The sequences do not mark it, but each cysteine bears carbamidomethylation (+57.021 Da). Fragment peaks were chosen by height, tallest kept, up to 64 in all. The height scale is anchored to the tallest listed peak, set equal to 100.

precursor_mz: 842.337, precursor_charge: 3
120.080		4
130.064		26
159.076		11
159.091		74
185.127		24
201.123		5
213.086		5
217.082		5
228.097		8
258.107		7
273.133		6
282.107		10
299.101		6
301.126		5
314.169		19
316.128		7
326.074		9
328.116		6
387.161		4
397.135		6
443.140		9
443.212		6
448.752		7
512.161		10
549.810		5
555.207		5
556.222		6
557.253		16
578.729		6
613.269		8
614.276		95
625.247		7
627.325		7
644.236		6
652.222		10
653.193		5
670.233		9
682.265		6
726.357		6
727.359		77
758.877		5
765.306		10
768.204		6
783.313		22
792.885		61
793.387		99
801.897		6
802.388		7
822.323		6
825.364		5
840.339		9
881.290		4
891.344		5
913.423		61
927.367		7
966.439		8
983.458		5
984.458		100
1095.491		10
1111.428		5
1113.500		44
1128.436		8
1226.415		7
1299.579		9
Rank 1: SAS(+79.97)PDDDLGSSNWEAADLGNEER(+10.01)
Assignment confidence: probable
Could also be: S(+79.97)ASPDDDLGSSNWEAADLGNEER(+10.01) (outside chance)
The fragments leave the site open.
Modified residues: phosphorylation on S3 and a heavy SILAC label on R23
Share of listed intensity explained: 67%
Bonds covered: 14 of 22
Protein match: Small acidic protein (SMAP, O00193)
Position in protein: 15-37
Protein's organism: Homo sapiens
Annotated peaks for the leading candidate:
120.080		4 "unknown"
130.064		26 "unknown"
159.076		11 "b(2)"
159.091		74 "imm. W"
185.127		24 "y(1)"
201.123		5 "unknown"
213.086		5 "int. PD"
217.082		5 "unknown"
228.097		8 "b(3)-H3PO4"
258.107		7 "int. AAD"
273.133		6 "int. NW-CO"
282.107		10 "unknown"
299.101		6 "unknown"
301.126		5 "int. NW"
314.169		19 "y(2)"
316.128		7 "int. WE"
326.074		9 "b(3)"
328.116		6 "int. PDD"
387.161		4 "int. WEA"
397.135		6 "unknown"
443.140		9 "int. PDDD"
443.212		6 "y(3)"
448.752		7 "unknown"
512.161		10 "unknown"
549.810		5 "unknown"
555.207		5 "b(6)-H3PO4"
556.222		6 "int. PDDDL"
557.253		16 "y(4)"
578.729		6 "unknown"
613.269		8 "unknown"
614.276		95 "y(5)"
625.247		7 "unknown"
627.325		7 "unknown"
644.236		6 "unknown"
652.222		10 "unknown"
653.193		5 "unknown"
670.233		9 "b(7)-H3PO4"
682.265		6 "unknown"
726.357		6 "unknown"
727.359		77 "y(6)"
758.877		5 "unknown"
765.306		10 "unknown"
768.204		6 "b(7)"
783.313		22 "b(8)-H3PO4"
792.885		61 "unknown"
793.387		99 "unknown"
801.897		6 "unknown"
802.388		7 "unknown"
822.323		6 "unknown"
825.364		5 "y(7)-NH3"
840.339		9 "b(9)-H3PO4"
881.290		4 "b(8)"
891.344		5 "unknown"
913.423		61 "y(8)"
927.367		7 "b(10)-H3PO4"
966.439		8 "y(9)-H2O"
983.458		5 "unknown"
984.458		100 "y(9)"
1095.491		10 "y(10)-H2O"
1111.428		5 "unknown"
1113.500		44 "y(10)"
1128.436		8 "b(12)-H3PO4"
1226.415		7 "b(12)"
1299.579		9 "y(11)"

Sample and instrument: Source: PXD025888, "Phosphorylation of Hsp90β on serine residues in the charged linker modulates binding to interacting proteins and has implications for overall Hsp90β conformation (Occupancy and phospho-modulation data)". The specimen is from Homo sapiens. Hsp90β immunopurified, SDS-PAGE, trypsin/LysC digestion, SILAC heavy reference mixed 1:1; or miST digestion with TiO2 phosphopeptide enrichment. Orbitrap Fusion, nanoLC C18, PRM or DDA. The mass spectrometer was Orbitrap Fusion.